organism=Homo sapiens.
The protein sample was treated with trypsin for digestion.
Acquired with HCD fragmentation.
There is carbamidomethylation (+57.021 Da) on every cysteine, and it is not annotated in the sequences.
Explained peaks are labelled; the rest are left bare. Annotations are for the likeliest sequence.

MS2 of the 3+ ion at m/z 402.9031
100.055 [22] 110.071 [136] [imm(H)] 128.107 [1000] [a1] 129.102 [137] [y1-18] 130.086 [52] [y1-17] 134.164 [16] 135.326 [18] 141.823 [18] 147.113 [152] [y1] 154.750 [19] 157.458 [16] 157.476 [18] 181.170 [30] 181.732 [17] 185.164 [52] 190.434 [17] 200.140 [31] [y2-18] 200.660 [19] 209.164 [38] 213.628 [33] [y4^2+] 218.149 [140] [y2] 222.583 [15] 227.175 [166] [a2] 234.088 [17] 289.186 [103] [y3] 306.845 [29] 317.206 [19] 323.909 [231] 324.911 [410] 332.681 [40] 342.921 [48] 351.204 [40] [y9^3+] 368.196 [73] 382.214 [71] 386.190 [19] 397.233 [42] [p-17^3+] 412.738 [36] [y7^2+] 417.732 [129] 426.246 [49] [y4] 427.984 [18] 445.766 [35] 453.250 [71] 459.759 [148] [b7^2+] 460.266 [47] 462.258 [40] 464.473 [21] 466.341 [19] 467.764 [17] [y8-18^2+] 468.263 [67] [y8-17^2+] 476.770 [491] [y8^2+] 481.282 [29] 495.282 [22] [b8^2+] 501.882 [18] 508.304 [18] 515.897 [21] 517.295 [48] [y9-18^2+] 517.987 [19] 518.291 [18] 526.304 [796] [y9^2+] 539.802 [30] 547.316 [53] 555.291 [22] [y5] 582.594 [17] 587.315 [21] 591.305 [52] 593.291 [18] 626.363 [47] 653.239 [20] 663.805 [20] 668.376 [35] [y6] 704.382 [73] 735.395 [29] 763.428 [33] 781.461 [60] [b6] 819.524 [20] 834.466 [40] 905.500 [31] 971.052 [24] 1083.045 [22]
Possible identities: {"(+42.01)-LVQRLEHAAK": 0.99}
PTMs: acetylation on the N-terminus
Elemental formula: C53H91N17O15
Calculated mass: 1205.6881 Da
Intensity explained: 62%
Cleavages seen: 9 of 9
Species: Homo sapiens
Neutral mass: 1205.687 Da